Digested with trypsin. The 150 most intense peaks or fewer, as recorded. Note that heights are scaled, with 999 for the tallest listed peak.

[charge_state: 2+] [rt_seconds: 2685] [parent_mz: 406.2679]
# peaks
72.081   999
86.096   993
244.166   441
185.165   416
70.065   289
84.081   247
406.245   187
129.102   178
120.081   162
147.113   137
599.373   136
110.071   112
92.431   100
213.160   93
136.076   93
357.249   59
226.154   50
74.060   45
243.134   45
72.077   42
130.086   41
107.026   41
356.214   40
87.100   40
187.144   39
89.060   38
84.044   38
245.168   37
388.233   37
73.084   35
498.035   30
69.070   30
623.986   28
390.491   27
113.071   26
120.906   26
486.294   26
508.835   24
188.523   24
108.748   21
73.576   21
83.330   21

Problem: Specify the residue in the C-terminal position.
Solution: K, lysine.

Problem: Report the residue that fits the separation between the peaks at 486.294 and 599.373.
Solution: Measured gap 113.079 versus residue mass 113.084: a match to leucine or isoleucine (L/I).

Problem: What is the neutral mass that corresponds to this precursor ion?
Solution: Subtract 1.00728 from the m/z and multiply the result by 2: 810.521 Da.

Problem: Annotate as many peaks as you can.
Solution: 147.113 = y1; 244.166 = y2; 357.249 = y3; 486.294 = y4; 599.373 = y5; 213.160 = b2; 129.102 = y1-H2O; 130.086 = y1-NH3; 226.154 = y2-H2O; 185.165 = a2; 243.134 = internal LE; 70.065 = imm P; 72.081 = imm V; 84.044 = imm E-H2O; 84.081 = imm K-NH3; 86.096 = imm L/I; 73.084 = imm V iso1; 87.100 = imm L/I iso1; 245.168 = y2 iso1

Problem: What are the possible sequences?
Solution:
1. VLLELPK (high, 90%)

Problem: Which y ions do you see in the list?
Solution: y1, y2, y3, y4 and y5.

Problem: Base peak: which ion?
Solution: The ion observed at m/z 72.081 is imm V. It represents the immonium ion of valine.

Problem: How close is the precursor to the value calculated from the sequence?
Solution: The deviation from the calculated m/z of 406.2680 is -0.3 ppm.

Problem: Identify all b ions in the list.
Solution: b2.